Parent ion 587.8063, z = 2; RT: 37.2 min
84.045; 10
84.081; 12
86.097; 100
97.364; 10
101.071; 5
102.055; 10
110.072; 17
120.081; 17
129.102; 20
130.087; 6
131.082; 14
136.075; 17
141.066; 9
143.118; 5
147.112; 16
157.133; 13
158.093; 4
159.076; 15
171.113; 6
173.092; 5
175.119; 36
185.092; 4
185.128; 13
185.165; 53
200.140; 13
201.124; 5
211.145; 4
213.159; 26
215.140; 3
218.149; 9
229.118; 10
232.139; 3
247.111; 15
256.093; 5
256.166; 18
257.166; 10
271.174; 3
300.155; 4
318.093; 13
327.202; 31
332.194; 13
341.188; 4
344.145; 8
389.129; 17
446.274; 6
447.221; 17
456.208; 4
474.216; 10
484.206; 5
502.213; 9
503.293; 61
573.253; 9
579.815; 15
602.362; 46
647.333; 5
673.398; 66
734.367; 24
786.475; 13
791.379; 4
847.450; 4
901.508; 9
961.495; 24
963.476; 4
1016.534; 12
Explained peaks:
175.12 y1
446.27 y4
503.29 y5
602.36 y6
673.40 y7
786.48 y8
901.51 y9
1016.53 y10
159.08 b2
389.13 b4
502.21 b5
573.25 b6
158.09 y1-NH3
271.17 y2-NH3
141.07 b2-H2O
256.09 b3-H2O
484.21 b5-H2O
131.08 a2
474.22 a5
143.12 internal AV-CO
157.13 internal LA-CO
171.11 internal AV
185.13 internal LA
201.12 internal DL-CO
215.14 internal TL
229.12 internal DL
300.16 internal DLA
318.09 internal SDD
344.15 internal DDL
86.10 imm(L/I)
Suggested sequence: ASDDLAVGGTLR
Conf.: 99%
Monoisotopic mass: 1173.5990 Da
Share of listed intensity explained: 54%
Bonds covered: 8 of 11
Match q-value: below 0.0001
Protein: TonB-dependent receptor (Pden_1368, A1B1S5)
Position in protein: 225-236
Organism: Paracoccus denitrificans
Order not fixed by the main ion series: A1-S2, G9-L11

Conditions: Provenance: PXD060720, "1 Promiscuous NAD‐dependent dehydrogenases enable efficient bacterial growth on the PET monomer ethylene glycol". Taxon: Paracoccus denitrificans SD1. Experimental condition: material: cells. Peptides were generated by digestion with trypsin. MS instrument: Orbitrap Exploris 480 | fragmentation: HCD.